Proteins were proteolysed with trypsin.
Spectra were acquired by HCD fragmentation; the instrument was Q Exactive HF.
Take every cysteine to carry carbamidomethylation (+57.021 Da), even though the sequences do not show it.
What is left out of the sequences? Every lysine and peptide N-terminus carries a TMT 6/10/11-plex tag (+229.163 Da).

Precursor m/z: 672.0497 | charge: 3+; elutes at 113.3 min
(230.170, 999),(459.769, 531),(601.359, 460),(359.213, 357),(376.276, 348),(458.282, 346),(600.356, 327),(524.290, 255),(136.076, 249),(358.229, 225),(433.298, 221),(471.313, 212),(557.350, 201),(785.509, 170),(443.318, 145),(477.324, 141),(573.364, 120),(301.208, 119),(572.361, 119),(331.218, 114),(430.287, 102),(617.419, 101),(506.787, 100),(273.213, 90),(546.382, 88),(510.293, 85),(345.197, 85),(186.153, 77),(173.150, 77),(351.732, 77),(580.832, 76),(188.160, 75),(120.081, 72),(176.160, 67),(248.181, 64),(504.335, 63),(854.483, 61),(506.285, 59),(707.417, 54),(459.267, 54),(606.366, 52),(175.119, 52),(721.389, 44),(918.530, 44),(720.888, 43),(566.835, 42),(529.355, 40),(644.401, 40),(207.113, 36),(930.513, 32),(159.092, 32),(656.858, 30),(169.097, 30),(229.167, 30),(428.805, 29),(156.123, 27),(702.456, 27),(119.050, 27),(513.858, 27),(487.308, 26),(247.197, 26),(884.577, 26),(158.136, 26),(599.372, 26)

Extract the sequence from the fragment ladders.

The neutral mass calculated from the precursor m/z 672.0497 and charge 3+ is 2013.127 Da.

y series, C-terminal residue first, counted from water plus a proton (19.018):
y1 376.276: +357.258 = K(+229.16)
y2 477.324: +101.048 = T
y3 606.366: +129.042 = E
y4 707.417: +101.051 = T
y5 854.483: +147.066 = F
Step from the final y ion to the whole peptide (MH+): 1159.65 = an unassigned stretch

The b series is read from the N-terminus and starts from a proton (1.007):
b1 345.197: +344.190 = D with the terminal +229.16
b2 702.456: +357.259 = K(+229.16)
b4 918.530: +216.074 = a gap (could be D + T, or E + S, in either order)

b 918.530 plus y 854.483 differs from the neutral mass plus two protons by 242.13 = a gap (could be E + L/I, in either order)

That gives DK{216.074}{242.13}FTETK; these steps do not settle the rest.

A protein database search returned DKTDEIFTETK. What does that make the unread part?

Gap 216.074 -> TD (216.075)
Gap 242.13 -> EI (242.127)
Total: 2013.124 Da calculated, 2013.127 Da from the precursor.

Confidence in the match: firm
Matched peaks:
mz,ion
376.276,y1
477.324,y2
606.366,y3
707.417,y4
854.483,y5
345.197,b1
702.456,b2
351.732,b2++
918.530,b4
459.769,b4++
524.290,b5++
580.832,b6++
120.081,imm(F)
230.170,cleaved tag